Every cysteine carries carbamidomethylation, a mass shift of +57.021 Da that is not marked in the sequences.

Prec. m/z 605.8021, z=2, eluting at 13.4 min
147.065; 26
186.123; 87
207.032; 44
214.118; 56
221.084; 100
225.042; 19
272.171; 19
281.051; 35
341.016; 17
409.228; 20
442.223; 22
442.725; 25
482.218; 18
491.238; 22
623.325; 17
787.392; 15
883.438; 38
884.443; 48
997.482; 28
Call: NVNPYVDHPR (confidence 99%)
Formula: C53H79N17O16; Theoretical neutral mass: 1209.5891 Da; Precursor error: +0.5 ppm; Protein: Protein-methionine-sulfoxide reductase catalytic subunit MsrP (msrP, P76342); Taxon: Escherichia coli
Ions assigned: 272.171 y2+ +PR, 409.228 y3+ +H, 623.325 y5+ +VD, 883.438 y7+ +PY, 442.223 y7++, 997.482 y8+ +N, 214.118 b2+ +NV, 186.123 a2+

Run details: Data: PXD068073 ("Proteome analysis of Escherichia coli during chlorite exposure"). Sample origin: Escherichia coli. Digestion was done with trypsin. Instrument: Orbitrap Astral.